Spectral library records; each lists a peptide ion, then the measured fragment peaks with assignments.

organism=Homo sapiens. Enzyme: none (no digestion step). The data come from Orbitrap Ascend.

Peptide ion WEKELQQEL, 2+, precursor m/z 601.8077
119.049	8	?
120.081	76	?
132.081	20	?
132.102	21	y1
136.062	8	?
136.076	93	?
150.058	10	?
159.092	37	W immonium
165.055	26	?
170.060	28	?
173.129	10	?
182.081	47	?
197.129	20	?
201.124	9	?
207.113	14	?
211.096	16	?
213.087	8	?
216.102	16	?
225.102	11	?
240.098	15	?
240.135	8	?
241.082	11	?
242.150	8	?
243.134	59	y2-H2O
257.197	24	?
259.122	16	?
265.118	18	?
288.135	8	a2
293.113	16	?
299.103	9	?
315.196	8	?
316.130	20	b2
329.149	26	?
331.156	9	?
369.141	9	?
371.193	18	y3-H2O
387.187	10	int. EKE
389.204	8	y3
407.708	8	b6²⁺
528.249	8	?
531.628	9	?
533.148	8	?
556.243	15	b4-NH3
573.268	13	b4
584.284	10	?
669.325	8	b5-NH3
684.302	9	?
686.353	22	b5
756.387	9	?
762.464	9	?
797.386	23	b6-NH3
814.409	34	b6
831.435	9	?
856.423	8	?
870.461	9	y7-NH3
887.485	34	y7
910.526	32	?
925.450	38	b7-NH3
942.470	34	b7
1016.527	16	y8
1037.469	11	?
1071.515	24	b8
1186.589	10	?
1202.645	100	?
Probability: 0.99

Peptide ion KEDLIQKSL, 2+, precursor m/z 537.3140
110.071	12	?
120.081	4	?
129.102	14	?
132.102	3	y1
136.076	6	?
166.053	3	?
184.074	2	?
189.087	2	?
201.124	3	y2-H2O
207.114	3	?
209.140	3	?
219.134	8	y2
227.103	3	?
237.135	3	?
239.114	8	?
239.151	2	?
240.134	7	b2-H2O
245.186	2	?
249.099	8	?
267.109	22	?
281.052	3	?
299.062	3	?
341.219	2	?
347.230	3	y3
355.198	2	b6-H2O²⁺
373.173	2	b3
401.205	3	?
404.218	2	?
415.202	5	?
416.038	2	?
438.210	3	?
442.228	2	?
454.249	2	?
462.762	4	b8-H2O²⁺
471.241	2	?
472.224	2	?
480.256	2	?
480.768	3	?
504.109	2	?
523.298	5	?
528.763	4	?
563.096	4	?
588.373	2	y5
589.300	2	?
599.342	4	b5
676.329	3	?
716.315	16	?
727.401	6	b6
782.390	2	?
807.426	33	?
812.417	2	?
816.487	2	y7
829.305	2	?
829.396	3	?
836.463	4	?
855.491	5	b7
918.458	4	?
927.524	2	y8-H2O
936.469	3	?
942.531	9	b8
945.530	4	y8
1037.488	6	?
1055.598	4	?
1072.605	100	?
Probability: 0.99

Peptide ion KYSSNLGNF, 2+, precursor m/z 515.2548
120.081	69	F immonium
129.102	9	?
130.050	3	?
132.102	5	?
136.076	22	Y immonium
166.086	15	y1
173.129	4	?
185.165	5	?
191.118	33	?
201.124	3	?
203.102	5	?
219.113	23	?
219.133	7	?
231.098	10	?
235.144	25	?
246.077	3	?
259.093	3	?
263.140	4	?
273.160	4	?
274.119	7	?
280.130	4	y2
318.181	11	?
321.191	3	?
354.166	3	?
356.709	5	?
375.236	5	?
397.239	3	?
431.259	6	?
449.748	9	?
458.754	9	?
501.267	5	?
512.294	4	?
531.325	22	?
545.237	4	?
563.246	7	b5-NH3
580.274	9	b5
599.327	41	?
600.386	7	?
602.317	5	?
611.304	8	?
642.357	7	?
659.384	11	?
665.363	3	a6
693.358	11	b6
694.406	3	?
695.386	3	?
698.400	3	?
699.452	6	?
712.411	63	?
733.355	4	b7-NH3
750.380	11	b7
767.394	26	?
772.470	11	?
784.369	4	?
800.500	19	?
811.478	100	?
847.397	9	b8-NH3
848.387	3	?
864.424	13	b8
865.406	34	?
882.519	37	?
916.493	3	?
930.458	9	?
1011.575	17	?
Probability: 0.99